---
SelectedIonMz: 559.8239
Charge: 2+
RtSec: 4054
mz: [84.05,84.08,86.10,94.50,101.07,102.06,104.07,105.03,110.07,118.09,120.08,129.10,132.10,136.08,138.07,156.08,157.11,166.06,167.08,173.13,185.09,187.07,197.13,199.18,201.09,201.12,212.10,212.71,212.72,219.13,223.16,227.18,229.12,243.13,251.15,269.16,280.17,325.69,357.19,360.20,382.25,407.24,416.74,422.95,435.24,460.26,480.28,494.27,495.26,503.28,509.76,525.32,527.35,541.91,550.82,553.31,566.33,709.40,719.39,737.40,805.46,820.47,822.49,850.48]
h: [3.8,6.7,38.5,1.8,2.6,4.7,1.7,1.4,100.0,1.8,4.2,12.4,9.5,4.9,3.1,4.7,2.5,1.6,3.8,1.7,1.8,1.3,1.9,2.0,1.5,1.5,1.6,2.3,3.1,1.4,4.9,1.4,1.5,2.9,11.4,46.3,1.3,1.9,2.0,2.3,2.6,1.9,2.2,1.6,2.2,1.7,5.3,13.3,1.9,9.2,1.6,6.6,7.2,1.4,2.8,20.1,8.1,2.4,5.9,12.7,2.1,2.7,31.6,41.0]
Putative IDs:
1. REAPVPSLHL: high
Bonds covered: 6 of 9
From protein: Adipose-secreted signaling protein (ADISSP, Q9GZN8)
Position in protein: 81-90
Measured neutral mass: 1117.633 Da
Order not fixed by the main ion series: R1-A3, P4-V5
Fragment matches:
| m/z | ion |
|---|---|
| 110.07 | imm H |
| 269.16 | y(2) |
| 850.48 | b(8) |
| 86.10 | imm L/I |
| 822.49 | a(8) |
| 553.31 | b(5) |
| 494.27 | b(9)++ |
| 737.40 | b(7) |
| 251.15 | y(2)-H2O |
| 132.10 | y(1) |
| 566.33 | y(5) |
| 525.32 | a(5) |
| 719.39 | b(7)-H2O |
| 102.06 | imm E |
| 84.05 | imm E-H2O |
| 167.08 | internal PS-H2O |
| 550.82 | prec-H2O++ |
| 382.25 | y(3) |
| 709.40 | a(7) |
| 360.20 | b(7)-H2O++ |
| 435.24 | internal PSLH |
| 416.74 | b(8)-H2O++ |
| 357.19 | b(3) |
| 197.13 | internal PV |
| 325.69 | b(6)++ |
| 185.09 | internal PS |
| 173.13 | internal SL-CO |
| 201.09 | internal EA |
| 201.12 | internal SL |

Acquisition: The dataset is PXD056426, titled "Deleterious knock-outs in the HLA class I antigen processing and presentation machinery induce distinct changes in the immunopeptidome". Sample organism: Homo sapiens. Recorded for this sample: strain: HAP1; material: cultured cells; extract: HLA class I immunopeptides (W6/32 immunoprecipitation). No protease was added before measurement. Which instrument and fragmentation? Q Exactive HF and HCD.